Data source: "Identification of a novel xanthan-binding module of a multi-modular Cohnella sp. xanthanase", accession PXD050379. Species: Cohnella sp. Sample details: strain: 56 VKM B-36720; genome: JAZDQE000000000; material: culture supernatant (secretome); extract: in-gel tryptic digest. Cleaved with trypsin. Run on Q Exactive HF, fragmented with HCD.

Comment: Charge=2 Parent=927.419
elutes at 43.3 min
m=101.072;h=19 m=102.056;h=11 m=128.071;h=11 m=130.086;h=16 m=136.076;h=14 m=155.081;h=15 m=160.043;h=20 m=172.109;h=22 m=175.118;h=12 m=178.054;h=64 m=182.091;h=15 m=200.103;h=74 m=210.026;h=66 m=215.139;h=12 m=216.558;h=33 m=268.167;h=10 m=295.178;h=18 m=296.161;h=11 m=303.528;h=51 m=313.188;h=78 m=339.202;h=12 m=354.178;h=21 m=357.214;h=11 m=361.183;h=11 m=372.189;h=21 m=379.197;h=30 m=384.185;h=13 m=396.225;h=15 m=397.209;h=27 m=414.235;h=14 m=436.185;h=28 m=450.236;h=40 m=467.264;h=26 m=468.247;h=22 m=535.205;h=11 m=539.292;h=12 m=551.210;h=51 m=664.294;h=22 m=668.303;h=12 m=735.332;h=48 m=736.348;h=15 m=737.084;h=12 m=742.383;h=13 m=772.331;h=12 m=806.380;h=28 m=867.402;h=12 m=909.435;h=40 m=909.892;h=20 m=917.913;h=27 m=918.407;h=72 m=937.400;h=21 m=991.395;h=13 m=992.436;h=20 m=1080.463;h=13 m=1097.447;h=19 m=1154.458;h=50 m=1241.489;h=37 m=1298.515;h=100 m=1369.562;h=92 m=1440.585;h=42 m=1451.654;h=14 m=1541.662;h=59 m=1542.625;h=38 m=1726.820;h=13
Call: QAITAAGSGC(+57.02)MAALDC(+57.02)EK
Confidence in the match: 0.99
PTMs: carbamidomethylation on C10 and carbamidomethylation on C16 | Intensity explained: 60% | Bonds covered: 14 of 17 | Protein match: Thioredoxin reductase (trxB, A0ABT6TRF1) | Location: 284-301 | Precursor neutral mass: 1852.823 Da | Order not fixed by the main ion series: Q1-A2, C16-K18
Fragment assignments:
| m/z | ion |
|---|---|
| 436.185 | y3 |
| 551.210 | y4 |
| 664.294 | y5 |
| 735.332 | y6 |
| 806.380 | y7 |
| 937.400 | y8 |
| 1097.447 | y9 |
| 1154.458 | y10 |
| 1241.489 | y11 |
| 1298.515 | y12 |
| 1369.562 | y13 |
| 1440.585 | y14 |
| 1541.662 | y15 |
| 200.103 | b2 |
| 313.188 | b3 |
| 414.235 | b4 |
| 130.086 | y1-NH3 |
| 182.091 | b2-H2O |
| 295.178 | b3-H2O |
| 296.161 | b3-NH3 |
| 396.225 | b4-H2O |
| 397.209 | b4-NH3 |
| 467.264 | b5-H2O |
| 468.247 | b5-NH3 |
| 539.292 | b6-NH3 |
| 101.072 | a1 |
| 172.109 | a2 |
| 918.407 | precursor-H2O 2+ |
| 215.139 | internal IT |
| 357.214 | internal AITA |
| 102.056 | imm(E) |